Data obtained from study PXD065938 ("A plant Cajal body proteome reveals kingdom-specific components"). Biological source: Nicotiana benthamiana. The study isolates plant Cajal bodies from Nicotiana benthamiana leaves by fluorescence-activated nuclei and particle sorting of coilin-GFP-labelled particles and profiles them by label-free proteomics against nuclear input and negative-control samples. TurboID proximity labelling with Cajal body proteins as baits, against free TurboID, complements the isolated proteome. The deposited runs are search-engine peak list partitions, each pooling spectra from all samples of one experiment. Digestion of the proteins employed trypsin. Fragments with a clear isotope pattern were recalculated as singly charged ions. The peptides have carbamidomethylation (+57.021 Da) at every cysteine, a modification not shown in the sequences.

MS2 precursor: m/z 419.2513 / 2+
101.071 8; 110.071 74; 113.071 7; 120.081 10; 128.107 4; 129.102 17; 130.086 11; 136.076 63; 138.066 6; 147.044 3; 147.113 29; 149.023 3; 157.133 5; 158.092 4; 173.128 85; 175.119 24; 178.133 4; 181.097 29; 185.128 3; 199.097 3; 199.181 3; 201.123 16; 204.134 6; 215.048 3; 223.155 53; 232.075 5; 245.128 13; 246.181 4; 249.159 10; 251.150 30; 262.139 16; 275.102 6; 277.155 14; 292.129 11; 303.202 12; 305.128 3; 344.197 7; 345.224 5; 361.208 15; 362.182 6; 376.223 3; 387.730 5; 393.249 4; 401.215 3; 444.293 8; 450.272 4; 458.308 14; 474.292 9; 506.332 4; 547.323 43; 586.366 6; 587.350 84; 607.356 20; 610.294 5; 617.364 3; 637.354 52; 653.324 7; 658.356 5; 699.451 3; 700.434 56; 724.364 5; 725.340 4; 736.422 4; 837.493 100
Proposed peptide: HIQ(deam)LAVR, 99%
Mods: deamidation on Q3
Formula: C37H64N12O10
Error: +1.4 ppm
Share of listed intensity explained: 41%
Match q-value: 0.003
Neutral mass: 836.488 Da
Order taken from the database: A5-V6
Marked peaks:
101.071 8 ?; 110.071 74 imm(H); 113.071 7 ?; 120.081 10 ?; 128.107 4 ?; 129.102 17 ?; 130.086 11 ?; 136.076 63 ?; 138.066 6 ?; 147.044 3 ?; 147.113 29 ?; 149.023 3 ?; 157.133 5 ?; 158.092 4 y1-NH3; 173.128 85 ?; 175.119 24 y1; 178.133 4 ?; 181.097 29 ?; 185.128 3 ?; 199.097 3 ?; 199.181 3 ?; 201.123 16 ?; 204.134 6 ?; 215.048 3 ?; 223.155 53 a2; 232.075 5 ?; 245.128 13 ?; 246.181 4 ?; 249.159 10 ?; 251.150 30 b2; 262.139 16 ?; 275.102 6 ?; 277.155 14 ?; 292.129 11 ?; 303.202 12 ?; 305.128 3 ?; 344.197 7 ?; 345.224 5 y3; 361.208 15 ?; 362.182 6 b3-H2O; 376.223 3 ?; 387.730 5 ?; 393.249 4 ?; 401.215 3 ?; 444.293 8 ?; 450.272 4 ?; 458.308 14 y4; 474.292 9 ?; 506.332 4 ?; 547.323 43 ?; 586.366 6 ?; 587.350 84 y5; 607.356 20 ?; 610.294 5 ?; 617.364 3 ?; 637.354 52 ?; 653.324 7 ?; 658.356 5 ?; 699.451 3 ?; 700.434 56 y6; 724.364 5 ?; 725.340 4 ?; 736.422 4 ?; 837.493 100 prec